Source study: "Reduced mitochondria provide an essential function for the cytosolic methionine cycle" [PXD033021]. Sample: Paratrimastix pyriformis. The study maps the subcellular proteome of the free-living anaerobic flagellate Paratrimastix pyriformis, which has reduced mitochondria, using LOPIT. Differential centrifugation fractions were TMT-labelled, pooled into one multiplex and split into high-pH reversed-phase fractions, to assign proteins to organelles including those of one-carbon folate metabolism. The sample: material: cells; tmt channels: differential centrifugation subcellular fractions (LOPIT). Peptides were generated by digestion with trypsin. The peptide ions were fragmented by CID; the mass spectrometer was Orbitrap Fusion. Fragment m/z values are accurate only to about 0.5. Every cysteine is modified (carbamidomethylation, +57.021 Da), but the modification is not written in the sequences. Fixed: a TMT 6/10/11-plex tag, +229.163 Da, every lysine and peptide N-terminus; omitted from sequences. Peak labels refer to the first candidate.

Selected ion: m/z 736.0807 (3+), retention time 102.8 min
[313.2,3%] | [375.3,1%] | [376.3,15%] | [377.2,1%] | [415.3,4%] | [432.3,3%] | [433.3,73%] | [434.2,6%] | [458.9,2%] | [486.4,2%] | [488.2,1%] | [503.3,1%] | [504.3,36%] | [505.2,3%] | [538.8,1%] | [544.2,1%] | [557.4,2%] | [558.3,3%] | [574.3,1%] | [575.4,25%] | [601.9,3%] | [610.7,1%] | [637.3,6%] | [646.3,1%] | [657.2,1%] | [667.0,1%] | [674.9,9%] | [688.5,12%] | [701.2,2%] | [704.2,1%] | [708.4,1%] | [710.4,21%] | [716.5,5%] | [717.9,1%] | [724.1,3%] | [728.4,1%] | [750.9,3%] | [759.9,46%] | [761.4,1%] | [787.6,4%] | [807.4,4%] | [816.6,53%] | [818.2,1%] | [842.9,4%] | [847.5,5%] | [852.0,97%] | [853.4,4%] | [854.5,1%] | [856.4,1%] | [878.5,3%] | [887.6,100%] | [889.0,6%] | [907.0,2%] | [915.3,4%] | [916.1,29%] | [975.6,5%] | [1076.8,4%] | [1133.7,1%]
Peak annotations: 376.3 -> y1, 433.3 -> y2, 504.3 -> y3, 575.4 -> y4, 688.5 -> y5, 787.6 -> y6, 716.5 -> b6, 847.5 -> b7, 975.6 -> b9, 674.9 -> b14^2, 710.4 -> b15^2, 759.9 -> b16^2, 816.6 -> b17^2, 852.0 -> b18^2, 887.6 -> b19^2, 916.1 -> b20^2, 415.3 -> y2-H2O, 601.9 -> b12-H2O^2, 750.9 -> b16-H2O^2, 807.4 -> b17-H2O^2, 842.9 -> b18-H2O^2, 878.5 -> b19-H2O^2, 377.2 -> y1 13C, 434.2 -> y2 13C, 505.2 -> y3 13C
Putative IDs:
1. AASGTVMGATGSAGAVLAAGK 0.99
Calculated monoisotopic mass: 2205.2193 Da
Explained intensity: 89%
Bond coverage: 10 of 20
From protein: protein-tyrosine-phosphatase (PAPYR_3246, A0ABQ8UN49)
Position in protein: 1048-1068
Species: Paratrimastix pyriformis
Measured neutral mass: 2205.220 Da